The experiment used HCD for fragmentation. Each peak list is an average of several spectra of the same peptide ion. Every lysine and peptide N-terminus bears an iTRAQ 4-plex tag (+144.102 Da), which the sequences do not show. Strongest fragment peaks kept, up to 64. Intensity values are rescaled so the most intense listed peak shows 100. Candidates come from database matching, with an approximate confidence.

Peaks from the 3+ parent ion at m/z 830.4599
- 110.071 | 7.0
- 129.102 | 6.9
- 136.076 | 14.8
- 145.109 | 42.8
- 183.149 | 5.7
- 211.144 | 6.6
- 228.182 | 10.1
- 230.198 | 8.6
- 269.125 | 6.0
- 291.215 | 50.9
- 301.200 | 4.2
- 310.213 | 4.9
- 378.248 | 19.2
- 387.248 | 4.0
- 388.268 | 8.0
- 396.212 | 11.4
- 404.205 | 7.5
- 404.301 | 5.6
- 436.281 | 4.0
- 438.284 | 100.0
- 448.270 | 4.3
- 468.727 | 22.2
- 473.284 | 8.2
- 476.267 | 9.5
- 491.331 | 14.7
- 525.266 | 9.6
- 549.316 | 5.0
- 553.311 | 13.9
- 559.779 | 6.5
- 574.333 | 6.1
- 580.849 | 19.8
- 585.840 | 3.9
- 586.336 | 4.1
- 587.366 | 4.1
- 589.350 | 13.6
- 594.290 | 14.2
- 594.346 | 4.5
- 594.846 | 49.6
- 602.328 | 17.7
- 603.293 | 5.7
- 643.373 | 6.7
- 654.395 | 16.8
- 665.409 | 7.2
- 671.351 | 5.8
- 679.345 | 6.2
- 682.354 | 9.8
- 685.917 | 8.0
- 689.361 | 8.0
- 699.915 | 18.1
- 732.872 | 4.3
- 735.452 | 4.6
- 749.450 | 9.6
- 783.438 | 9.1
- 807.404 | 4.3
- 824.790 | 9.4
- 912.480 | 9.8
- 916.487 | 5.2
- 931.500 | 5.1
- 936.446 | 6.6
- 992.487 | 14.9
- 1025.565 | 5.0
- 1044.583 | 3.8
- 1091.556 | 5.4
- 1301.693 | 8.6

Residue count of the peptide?
Residue count: 17.

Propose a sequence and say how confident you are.
LTNESLNKPLVYFEDFK
Conf.: 99%

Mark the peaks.
136.076 [immonium Y], 145.109 [cleaved tag], 183.149 [int PL-CO], 211.144 [int PL], 230.198 [a_1], 291.215 [y_1], 310.213 [int PLV], 387.248 [int NK], 438.284 [y_2], 473.284 [b_3], 553.311 [y_3], 574.333 [a_4], 585.840 [b_8-H2O++], 586.336 [b_8-NH3++], 587.366 [int SLNK], 594.846 [b_8++], 602.328 [b_4], 643.373 [b_9++], 671.351 [b_5-H2O], 682.354 [y_4], 689.361 [b_5], 699.915 [b_10++], 749.450 [b_11++], 824.790 [precursor-NH3+++], 916.487 [b_7], 992.487 [y_6], 1091.556 [y_7], 1301.693 [y_9]

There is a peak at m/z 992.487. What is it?
Peak at m/z 992.487, assigned y_6: the last 6 residues (YFEDFK), charge 1+.

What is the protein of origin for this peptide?
Plasmepsin V (PMV, Q8I6Z5), residues 405 to 421.

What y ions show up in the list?
y1, y2, y3, y4, y6, y7 and y9.